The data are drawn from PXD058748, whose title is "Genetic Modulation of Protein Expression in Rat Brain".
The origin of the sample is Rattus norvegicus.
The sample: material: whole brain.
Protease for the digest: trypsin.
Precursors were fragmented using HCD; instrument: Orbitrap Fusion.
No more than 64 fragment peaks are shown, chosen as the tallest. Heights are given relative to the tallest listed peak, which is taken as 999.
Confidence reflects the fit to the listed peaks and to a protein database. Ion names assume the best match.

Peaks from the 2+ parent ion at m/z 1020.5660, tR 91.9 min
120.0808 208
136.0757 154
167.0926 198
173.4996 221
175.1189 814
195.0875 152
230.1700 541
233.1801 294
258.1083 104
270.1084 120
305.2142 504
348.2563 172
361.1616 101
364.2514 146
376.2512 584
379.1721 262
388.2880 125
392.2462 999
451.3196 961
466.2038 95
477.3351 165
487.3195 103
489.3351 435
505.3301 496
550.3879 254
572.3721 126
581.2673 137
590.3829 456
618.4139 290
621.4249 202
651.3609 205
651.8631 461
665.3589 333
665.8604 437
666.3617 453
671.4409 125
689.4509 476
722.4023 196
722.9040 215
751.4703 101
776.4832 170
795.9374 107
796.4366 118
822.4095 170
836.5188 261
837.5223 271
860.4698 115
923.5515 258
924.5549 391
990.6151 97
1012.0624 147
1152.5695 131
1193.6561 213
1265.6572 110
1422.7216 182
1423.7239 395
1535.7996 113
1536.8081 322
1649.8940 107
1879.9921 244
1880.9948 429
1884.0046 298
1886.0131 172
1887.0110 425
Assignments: 175.1189 [y1 +R], 581.2673 [y4 +YQD], 822.4095 [y6 +QI], 1422.7216 [y12], 1535.7996 [y13 +L], 392.2462 [b1 +(tmtpro)-S], 505.3301 [b2 +I], 618.4139 [b3 +L], 776.4832 [b5 +GT], 990.6151 [b7 +LT], 487.3195 [b2-H2O], 364.2514 [a1], 477.3351 [a2], 1012.0624 [prec-NH3(2+)], 136.0757 [immonium Y], 305.2142 [whole tag]
Candidates, best first:
* (tmtpro)-SILGTLTVEQIYQDR (0.99)
Chemical formula: C84[13C]7H151N21[15N]2O29
Calculated mass: 2039.1224 Da
Explained intensity: 27%
Bond coverage: 8 of 14
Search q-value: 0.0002
Protein: Flotillin-2 (Flot2, Q9Z2S9)
Protein positions: 113-127
Organism: Rattus norvegicus
Measured neutral mass: 2039.117 Da
Another precursor seems to contribute: (tmtpro)-AITVFSPDGHLFQVEYAQEAVK(tmtpro), 3+, precursor 1019.89. Ions: 451.3196 [y1], 489.3351 [b2], 550.3879 [y2], 590.3829 [b3], 621.4249 [y3], 689.4509 [b4], 836.5188 [b5], 923.5515 [b6]